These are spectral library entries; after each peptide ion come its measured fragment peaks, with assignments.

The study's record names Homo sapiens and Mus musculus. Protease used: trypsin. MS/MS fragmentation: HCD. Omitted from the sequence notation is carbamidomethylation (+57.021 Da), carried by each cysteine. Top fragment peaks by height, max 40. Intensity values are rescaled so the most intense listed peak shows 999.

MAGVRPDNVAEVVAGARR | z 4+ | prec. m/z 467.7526
110.071 : 61
120.081 : 106
129.102 : 129
130.068 : 124
136.076 : 168
143.118 : 63
147.112 : 42
173.128 : 88
175.090 : 234 [a2]
175.119 : 145 [y1]
187.108 : 183
187.142 : 57
203.085 : 81 [b2]
215.102 : 83
286.138 : 41
364.730 : 94 [y7 2+]
429.251 : 74 [y8 2+]
459.278 : 46 [y4]
464.770 : 124 [y9 2+]
505.254 : 41
513.291 : 44 [y5-NH3]
530.315 : 79 [y5]
537.225 : 42
548.305 : 65
555.976 : 630 [y16 3+]
571.326 : 63 [y11 2+]
573.981 : 64
579.655 : 999 [y17 3+]
582.983 : 66
612.362 : 43 [y6-NH3]
629.400 : 51
647.371 : 49
675.340 : 48
677.365 : 130 [y13 2+]
710.358 : 55
718.412 : 153
809.424 : 57
841.395 : 47 [b8]
938.466 : 60
1009.505 : 83
Chance of being right: 99%